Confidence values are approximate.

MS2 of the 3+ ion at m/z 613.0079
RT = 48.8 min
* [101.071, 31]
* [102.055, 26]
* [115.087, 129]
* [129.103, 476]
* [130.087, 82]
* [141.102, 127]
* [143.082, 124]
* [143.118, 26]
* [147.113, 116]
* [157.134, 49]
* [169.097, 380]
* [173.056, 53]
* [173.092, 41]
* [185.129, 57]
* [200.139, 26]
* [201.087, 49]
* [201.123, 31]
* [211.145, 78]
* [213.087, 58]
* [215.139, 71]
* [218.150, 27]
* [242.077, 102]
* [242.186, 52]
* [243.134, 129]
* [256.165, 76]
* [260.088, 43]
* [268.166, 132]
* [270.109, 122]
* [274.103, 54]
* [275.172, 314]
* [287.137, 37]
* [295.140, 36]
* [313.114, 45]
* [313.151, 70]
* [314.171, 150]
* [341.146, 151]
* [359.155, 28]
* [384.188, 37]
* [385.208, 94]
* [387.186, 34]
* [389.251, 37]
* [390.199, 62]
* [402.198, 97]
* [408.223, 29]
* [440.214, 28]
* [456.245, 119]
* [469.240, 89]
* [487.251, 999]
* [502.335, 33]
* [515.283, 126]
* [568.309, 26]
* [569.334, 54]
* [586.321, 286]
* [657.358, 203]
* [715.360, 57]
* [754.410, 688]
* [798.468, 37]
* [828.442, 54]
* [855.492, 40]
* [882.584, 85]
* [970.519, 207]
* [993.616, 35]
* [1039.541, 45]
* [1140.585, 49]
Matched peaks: y1 147.113, y2 218.150, y3 275.172, y4 390.199, y5 487.251, y6 586.321, y7 657.358, y8 754.410, y11 1039.541, y12 1140.585, b2 143.082, b3 256.165, b4 385.208, b5 456.245, b6 569.334, b8 798.468, b9 855.492, b10 970.519, y1-18 129.103, y1-17 130.087, y2-18 200.139, y2-17 201.123, y5-18 469.240, y6-18 568.309, a2 115.087, internal PA-28 141.102, internal AL-28 157.134, internal PA 169.097, internal GD 173.056, internal EA-28 173.092, internal AL 185.129, internal EA 201.087, internal IP 211.145, internal PD 213.087, internal LE-28 215.139, internal LK 242.186, internal LE 243.134, internal PAV 268.166, internal PDG 270.109, internal TGD 274.103, internal ALE 314.171, internal PDGA 341.146, internal TGDI 387.186, internal KTGD 402.198, immonium E 102.055
Proposed sequence: AALEALKTGDIPAVPDGAK
Posterior probability: 99%
Lower-ranked matches: -
PTMs: none; Molecular formula: C81H137N21O27; Calculated mass: 1835.9993 Da; Mass error: +1.4 ppm; Intensity explained: 87%; Backbone bonds with an ion: 17 of 18; Measured neutral mass: 1836.002 Da; Order taken from the database: none

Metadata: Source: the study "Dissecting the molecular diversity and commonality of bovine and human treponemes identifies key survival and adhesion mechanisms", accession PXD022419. The sample: material: cell pellet. The protease here was trypsin. Mass spectrometer used: Q Exactive.